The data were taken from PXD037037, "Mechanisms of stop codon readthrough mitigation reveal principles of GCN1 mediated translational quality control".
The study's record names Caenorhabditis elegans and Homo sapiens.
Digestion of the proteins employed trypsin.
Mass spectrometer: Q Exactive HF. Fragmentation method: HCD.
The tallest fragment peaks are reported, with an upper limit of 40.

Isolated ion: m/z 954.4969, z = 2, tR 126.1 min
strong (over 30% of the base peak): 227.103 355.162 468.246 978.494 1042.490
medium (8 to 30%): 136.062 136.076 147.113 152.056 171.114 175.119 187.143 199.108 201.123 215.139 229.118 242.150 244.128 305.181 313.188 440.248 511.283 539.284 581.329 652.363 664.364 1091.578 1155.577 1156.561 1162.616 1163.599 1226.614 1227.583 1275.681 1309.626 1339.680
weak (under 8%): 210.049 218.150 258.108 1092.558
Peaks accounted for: 147.113 y1 +K; 218.150 y2 +A; 305.181 y3 +S; 468.246 y4 +Y; 581.329 y5 +I; 1042.490 y9; 1155.577 y10 +I; 1226.614 y11 +A; 1339.680 y12 +L; 215.139 b2 +LT; 201.123 y2-NH3; 978.494 y9-CH4SO; 1091.578 y10-CH4SO; 664.364 b6-H2O; 1162.616 b11-H2O; 1163.599 b11-NH3; 187.143 a2; 171.114 internal IG; 199.108 internal TP; 227.103 internal PE; 242.150 internal QL; 258.108 internal EQ; 313.188 internal QLA; 355.162 internal PEQ; 539.284 internal PEQLA; 652.363 internal PEQLAI; 136.076 immonium Y
Putative IDs:
1) LTPEQLAIGEQM[+15.9949]IYSAK | 99%
Modifications: oxidation on M12 | Chemical formula: C84H138N20O28S | Precursor mass error: +4.3 ppm | Explained intensity: 82% | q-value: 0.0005 | From protein: Putative rRNA methyltransferase (CELE_H06I04.3, Q9N5N9) | Protein positions: 629-645 | Taxon: Caenorhabditis elegans | Neutral mass: 1906.979 Da | Residues whose order the peaks leave open: L1-T2, P3-Q5, G9-M12